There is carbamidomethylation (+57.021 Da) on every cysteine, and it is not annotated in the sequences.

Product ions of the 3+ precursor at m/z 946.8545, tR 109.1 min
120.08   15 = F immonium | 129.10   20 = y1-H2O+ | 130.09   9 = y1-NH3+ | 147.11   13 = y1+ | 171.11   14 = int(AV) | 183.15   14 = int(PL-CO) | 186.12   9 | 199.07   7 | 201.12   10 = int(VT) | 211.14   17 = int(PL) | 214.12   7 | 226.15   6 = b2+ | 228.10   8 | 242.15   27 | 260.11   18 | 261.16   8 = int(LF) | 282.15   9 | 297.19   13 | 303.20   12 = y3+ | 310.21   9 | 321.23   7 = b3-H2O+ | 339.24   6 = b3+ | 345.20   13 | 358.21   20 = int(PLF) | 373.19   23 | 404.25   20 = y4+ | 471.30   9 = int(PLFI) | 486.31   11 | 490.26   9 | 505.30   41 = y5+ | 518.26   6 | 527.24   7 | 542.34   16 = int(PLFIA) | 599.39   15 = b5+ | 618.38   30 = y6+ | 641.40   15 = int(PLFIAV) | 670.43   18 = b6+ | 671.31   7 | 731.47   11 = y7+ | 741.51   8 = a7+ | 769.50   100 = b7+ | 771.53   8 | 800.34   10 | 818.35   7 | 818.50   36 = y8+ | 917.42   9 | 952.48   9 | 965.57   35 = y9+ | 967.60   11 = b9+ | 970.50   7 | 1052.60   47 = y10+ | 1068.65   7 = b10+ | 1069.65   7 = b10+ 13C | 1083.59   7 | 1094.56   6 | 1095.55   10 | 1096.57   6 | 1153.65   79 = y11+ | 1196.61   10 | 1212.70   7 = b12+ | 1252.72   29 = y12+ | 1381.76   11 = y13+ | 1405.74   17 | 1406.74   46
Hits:
1. KPLFIAVPTTSGTGSEVTSFSIITTGVK (very high, 99%)
Formula: C129H212N30O41
Error: -0.3 ppm
Intensity explained: 68%
Cleavages seen: 20 of 27
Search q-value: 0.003
Measured neutral mass: 2837.542 Da
Peptide ends: one end was not made by the enzyme
Stretches of unproven order: K1-P2, F4-I5, P8-T9, S11-G12, T13-S15, G26-V27

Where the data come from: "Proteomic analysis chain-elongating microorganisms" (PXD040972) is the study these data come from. The sample: organism: Clostridium kluyveri-dominated enrichment culture; material: cell pellet; medium: mineral medium. Digest: trypsin. The measurements used Q Exactive as the mass spectrometer and HCD for fragmentation.